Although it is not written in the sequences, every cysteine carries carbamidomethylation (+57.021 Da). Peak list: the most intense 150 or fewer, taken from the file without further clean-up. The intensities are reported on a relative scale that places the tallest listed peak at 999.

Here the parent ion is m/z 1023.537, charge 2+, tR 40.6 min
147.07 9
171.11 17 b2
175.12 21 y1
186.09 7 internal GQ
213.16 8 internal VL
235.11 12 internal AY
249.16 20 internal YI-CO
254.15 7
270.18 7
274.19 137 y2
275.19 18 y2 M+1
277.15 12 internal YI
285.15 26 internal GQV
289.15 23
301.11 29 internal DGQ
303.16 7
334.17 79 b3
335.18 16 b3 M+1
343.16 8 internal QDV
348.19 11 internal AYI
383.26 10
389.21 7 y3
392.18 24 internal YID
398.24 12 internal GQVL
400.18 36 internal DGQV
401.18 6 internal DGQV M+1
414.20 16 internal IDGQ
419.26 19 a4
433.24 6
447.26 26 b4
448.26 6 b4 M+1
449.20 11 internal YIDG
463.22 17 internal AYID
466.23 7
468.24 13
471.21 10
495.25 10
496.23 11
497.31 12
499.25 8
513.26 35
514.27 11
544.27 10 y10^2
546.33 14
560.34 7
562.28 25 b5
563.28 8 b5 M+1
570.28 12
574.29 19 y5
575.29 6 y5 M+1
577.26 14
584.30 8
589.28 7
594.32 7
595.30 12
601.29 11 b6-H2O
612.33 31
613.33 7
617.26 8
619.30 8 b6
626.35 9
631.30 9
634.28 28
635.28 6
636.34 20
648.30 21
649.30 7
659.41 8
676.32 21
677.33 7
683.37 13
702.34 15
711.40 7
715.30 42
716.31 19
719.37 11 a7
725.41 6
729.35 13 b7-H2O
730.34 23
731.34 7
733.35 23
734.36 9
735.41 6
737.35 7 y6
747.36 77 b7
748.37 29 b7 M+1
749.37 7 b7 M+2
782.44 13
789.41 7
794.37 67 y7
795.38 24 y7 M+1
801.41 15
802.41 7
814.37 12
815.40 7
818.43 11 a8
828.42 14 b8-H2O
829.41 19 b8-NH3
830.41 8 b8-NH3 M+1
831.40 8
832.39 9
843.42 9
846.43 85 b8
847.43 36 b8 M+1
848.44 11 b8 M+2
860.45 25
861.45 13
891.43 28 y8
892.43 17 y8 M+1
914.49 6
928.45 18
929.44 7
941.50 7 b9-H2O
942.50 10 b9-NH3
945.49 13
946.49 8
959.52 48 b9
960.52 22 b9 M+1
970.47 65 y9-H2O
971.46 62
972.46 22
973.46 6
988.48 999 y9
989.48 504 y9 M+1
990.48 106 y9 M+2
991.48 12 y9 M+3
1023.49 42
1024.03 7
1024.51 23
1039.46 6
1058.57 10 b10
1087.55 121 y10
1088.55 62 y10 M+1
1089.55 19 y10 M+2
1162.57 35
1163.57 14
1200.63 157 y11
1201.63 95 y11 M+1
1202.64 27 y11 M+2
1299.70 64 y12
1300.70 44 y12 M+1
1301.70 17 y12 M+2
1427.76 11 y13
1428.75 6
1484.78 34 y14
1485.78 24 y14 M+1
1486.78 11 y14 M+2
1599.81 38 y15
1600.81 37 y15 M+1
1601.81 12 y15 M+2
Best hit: VAYIDGQVLVPPGYGQDVR [very high]
Formula: C93H144N24O28 | Theoretical neutral mass: 2045.0582 Da | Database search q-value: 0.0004 | Source protein: Multifunctional protein CAD (CAD, P27708) | Position in protein: 1792-1810 | Observed mass: 2045.059 Da | Order not fixed by the main ion series: V1-A2, G15-Q16

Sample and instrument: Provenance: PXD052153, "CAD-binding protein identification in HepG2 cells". The sample is from Homo sapiens. The study asks how CAD (trifunctional carbamoyl-phosphate synthase, aspartate transcarbamoylase, dihydroorotase) promotes cancer cell proliferation. FLAG-tagged CAD was affinity-purified from stably expressing HepG2 cells, and co-purifying proteins were identified by tandem mass spectrometry. Recorded for this sample: strain: HepG2; material: cell lysate; genotype: stable expression of FLAG-tagged CAD; treatment: pull-down with bait FLAG-CAD; extract: anti-FLAG M2 affinity purification, on-bead tryptic digest. Proteolysis: trypsin. Fragmentation: HCD; instrument: Q Exactive.